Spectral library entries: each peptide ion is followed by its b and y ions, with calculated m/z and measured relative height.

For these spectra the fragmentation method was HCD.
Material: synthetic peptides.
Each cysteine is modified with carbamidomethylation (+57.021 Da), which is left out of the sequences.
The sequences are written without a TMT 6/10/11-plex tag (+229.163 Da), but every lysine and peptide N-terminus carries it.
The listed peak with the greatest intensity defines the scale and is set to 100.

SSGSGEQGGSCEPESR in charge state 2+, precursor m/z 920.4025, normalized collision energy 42
175.119	42% = y1
262.151	90% = y2
317.202	36% = b1
404.234	19% = b2
461.256	17% = b3
488.246	100% = y4
548.288	21% = b4
605.309	18% = b5
617.289	8% = y5
734.352	40% = b6
777.320	6% = y6
862.410	21% = b7
864.352	4% = y7
919.432	13% = b8
921.373	7% = y8
976.453	9% = b9
978.395	12% = y9
1063.485	8% = b10
1106.453	11% = y10
1223.516	6% = b11
1292.517	5% = y12
1352.559	8% = b12
1436.571	5% = y14
1523.603	5% = y15

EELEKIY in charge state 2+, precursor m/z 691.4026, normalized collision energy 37
182.081	8% = y1
359.213	46% = b1
488.255	80% = b2
544.324	100% = b5 2+
600.866	53% = b6 2+
601.339	86% = b3
652.423	47% = y3
730.382	95% = b4
781.466	34% = y4
894.550	40% = y5
1023.592	39% = y6

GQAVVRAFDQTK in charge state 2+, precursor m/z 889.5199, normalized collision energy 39
287.192	37% = b1
376.276	41% = y1
415.250	60% = b2
420.766	4% = b6 2+
477.323	16% = y2
486.287	98% = b3
585.356	100% = b4
587.333	11% = b9 2+
605.382	37% = y3
684.424	44% = b5
720.409	8% = y4
840.525	12% = b6
867.477	9% = y5
911.562	4% = b7
938.514	10% = y6
1058.631	8% = b8
1173.658	89% = b9
1301.716	4% = b10
1363.790	2% = y10
1402.764	4% = b11

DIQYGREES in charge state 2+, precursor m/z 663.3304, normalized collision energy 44
106.050	9% = y1
345.197	100% = b1
458.281	43% = b2
481.766	14% = b6 2+
520.236	4% = y4
546.288	3% = b7 2+
577.258	9% = y5
586.340	68% = b3
610.809	5% = b8 2+
740.321	6% = y6
749.403	12% = b4
806.425	14% = b5
868.380	5% = y7
981.464	34% = y8

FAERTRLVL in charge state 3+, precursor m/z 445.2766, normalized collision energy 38
132.102	83% = y1
231.170	30% = y2
367.213	48% = b4 2+
377.239	100% = b1
379.256	61% = y6 2+
417.737	22% = b5 2+
448.276	100% = b2
479.296	26% = y8 2+
495.788	13% = b6 2+
500.355	13% = y4
552.330	4% = b7 2+
577.318	61% = b3
601.403	48% = y5
601.864	4% = b8 2+
834.467	4% = b5

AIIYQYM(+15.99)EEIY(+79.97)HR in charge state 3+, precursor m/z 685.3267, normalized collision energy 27
175.119	14% = y1
312.178	13% = y2
334.649	4% = y4 2+
399.171	8% = y5 2+
414.291	15% = b2
463.692	10% = y6 2+
527.375	70% = b3
537.210	28% = y7 2+
555.208	42% = y3
618.741	38% = y8 2+
668.292	43% = y4
690.439	58% = b4
764.302	4% = y10 2+
797.334	20% = y5
818.497	100% = b5
926.377	41% = y6
981.561	33% = b6
1073.412	21% = y7
1128.596	6% = b7
1236.475	15% = y8

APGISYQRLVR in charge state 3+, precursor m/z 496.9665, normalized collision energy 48
175.119	78% = y1
274.187	10% = y2
301.207	80% = b1
387.271	16% = y3
398.260	11% = b2
417.751	2% = y6 2+
455.282	100% = b3
461.267	2% = y7 2+
546.320	2% = y9 2+
551.814	5% = b8 2+
568.366	19% = b4
594.846	17% = y10 2+
655.398	15% = b5
818.461	6% = b6
834.494	1% = y6
921.526	2% = y7

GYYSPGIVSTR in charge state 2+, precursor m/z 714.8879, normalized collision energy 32
175.119	100% = y1
276.167	8% = y2
287.192	40% = b1
363.199	12% = y3
450.255	58% = b2
462.267	12% = y4
613.318	54% = b3
700.350	94% = b4
729.425	53% = y7
816.457	40% = y8
854.425	73% = b6
967.509	82% = b7
979.521	52% = y9
1066.577	35% = b8
1142.584	23% = y10
1153.609	13% = b9
1254.657	24% = b10

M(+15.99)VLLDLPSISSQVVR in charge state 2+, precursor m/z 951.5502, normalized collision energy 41
175.119	48% = y1
274.187	7% = y2
373.256	6% = y3
377.206	27% = b1
476.274	10% = b2
501.314	6% = y4
588.346	9% = y5
589.358	10% = b3
675.378	11% = y6
702.442	2% = b4
788.462	2% = y7
817.469	13% = b5
875.495	5% = y8
930.553	10% = b6
972.547	51% = y9
1085.631	100% = y10
1200.658	23% = y11
1313.742	15% = y12
1314.754	9% = b10
1426.826	13% = y13
1525.895	8% = y14

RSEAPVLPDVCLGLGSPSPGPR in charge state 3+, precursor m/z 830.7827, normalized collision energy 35
175.119	6% = y1
272.172	2% = y2
301.677	5% = b3 2+
305.669	2% = y6 2+
329.193	3% = y3
337.195	6% = b4 2+
385.722	24% = b5 2+
386.271	2% = b1
426.246	13% = y4
435.256	46% = b6 2+
491.798	58% = b7 2+
513.278	3% = y5
540.324	5% = b8 2+
597.838	97% = b9 2+
602.346	7% = b3
610.331	32% = y6
647.372	22% = b10 2+
673.383	11% = b4
697.363	16% = y7
727.387	40% = b11 2+
754.384	69% = y8
754.880	4% = y15 2+
770.436	5% = b5
783.929	9% = b12 2+
811.422	3% = y16 2+
812.440	29% = b13 2+
867.468	23% = y9
868.982	3% = b14 2+
869.504	39% = b6
897.493	4% = b15 2+
924.490	100% = y10
941.009	3% = b16 2+
982.588	62% = b7
989.535	2% = b17 2+
1037.574	40% = y11
1158.615	2% = b21 2+
1194.668	28% = b9
1197.604	43% = y12
1293.736	7% = b10
1296.673	17% = y13
1411.700	9% = y14
1453.767	3% = b11
1508.753	31% = y15
1621.837	1% = y16
1623.873	2% = b13

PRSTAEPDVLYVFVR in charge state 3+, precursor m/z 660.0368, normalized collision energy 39
175.119	40% = y1
242.166	2% = b2 2+
274.187	4% = y2
336.206	4% = b4 2+
371.724	6% = b5 2+
421.256	14% = y3
436.245	39% = b6 2+
484.772	6% = b7 2+
520.324	24% = y4
542.285	100% = b8 2+
554.313	2% = y9 2+
591.819	27% = b9 2+
648.361	27% = b10 2+
683.388	45% = y5
729.893	11% = b11 2+
742.441	4% = b5
779.427	8% = b12 2+
796.472	25% = y6
871.484	17% = b6
895.540	21% = y7
902.496	4% = b14 2+
1010.567	10% = y8
1083.563	11% = b8
1107.620	11% = y9